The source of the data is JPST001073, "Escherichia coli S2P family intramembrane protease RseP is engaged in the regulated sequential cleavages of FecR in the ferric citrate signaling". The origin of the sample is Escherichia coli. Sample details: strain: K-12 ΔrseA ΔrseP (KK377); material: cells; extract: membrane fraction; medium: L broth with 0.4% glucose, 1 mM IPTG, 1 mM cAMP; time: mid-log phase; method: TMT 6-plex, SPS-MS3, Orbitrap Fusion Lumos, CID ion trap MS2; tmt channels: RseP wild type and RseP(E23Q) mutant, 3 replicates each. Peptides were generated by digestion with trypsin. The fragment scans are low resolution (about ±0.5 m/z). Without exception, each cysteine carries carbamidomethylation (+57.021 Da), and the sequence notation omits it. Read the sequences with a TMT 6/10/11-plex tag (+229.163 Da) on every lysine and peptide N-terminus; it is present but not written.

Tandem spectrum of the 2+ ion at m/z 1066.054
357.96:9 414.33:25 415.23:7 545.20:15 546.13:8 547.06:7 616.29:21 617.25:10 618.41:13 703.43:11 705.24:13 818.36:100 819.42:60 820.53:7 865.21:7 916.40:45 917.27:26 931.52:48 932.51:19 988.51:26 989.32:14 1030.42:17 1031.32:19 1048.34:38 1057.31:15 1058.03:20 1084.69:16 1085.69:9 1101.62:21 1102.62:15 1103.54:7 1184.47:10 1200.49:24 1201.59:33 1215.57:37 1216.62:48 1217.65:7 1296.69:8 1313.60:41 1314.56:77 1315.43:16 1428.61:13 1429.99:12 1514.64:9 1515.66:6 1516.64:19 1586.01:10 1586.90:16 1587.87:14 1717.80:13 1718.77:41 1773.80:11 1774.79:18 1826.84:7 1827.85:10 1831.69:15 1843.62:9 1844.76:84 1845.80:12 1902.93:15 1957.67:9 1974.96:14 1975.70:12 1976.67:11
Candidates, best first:
1. AIMASDLGLNPNSAGSDIR (confidence 0.99)
Mods: only the fixed ones; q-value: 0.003; Protein match: Ribosome-recycling factor (frr, P0A807); Protein's organism: Escherichia coli; Observed mass: 2130.093 Da
Peak annotations: [(818.36, "b6"), (931.52, "b7"), (916.40, "y9"), (1313.60, "y13"), (1215.57, "b10"), (988.51, "b8"), (917.27, "y9 M+1"), (414.33, "b2"), (1200.49, "y12"), (616.29, "b4"), (1101.62, "b9"), (1058.03, "precursor-NH3²⁺"), (932.51, "b7 M+1"), (1030.42, "y10"), (1586.90, "y16"), (545.20, "b3"), (1057.31, "precursor-H2O²⁺"), (1102.62, "b9 M+1"), (989.32, "b8 M+1"), (1587.87, "y16 M+1"), (618.41, "y6"), (1428.61, "y14"), (705.24, "y7"), (1717.80, "y17"), (703.43, "b5"), (617.25, "b4 M+1"), (1296.69, "y13-NH3"), (415.23, "b2 M+1"), (1826.84, "b17-NH3")]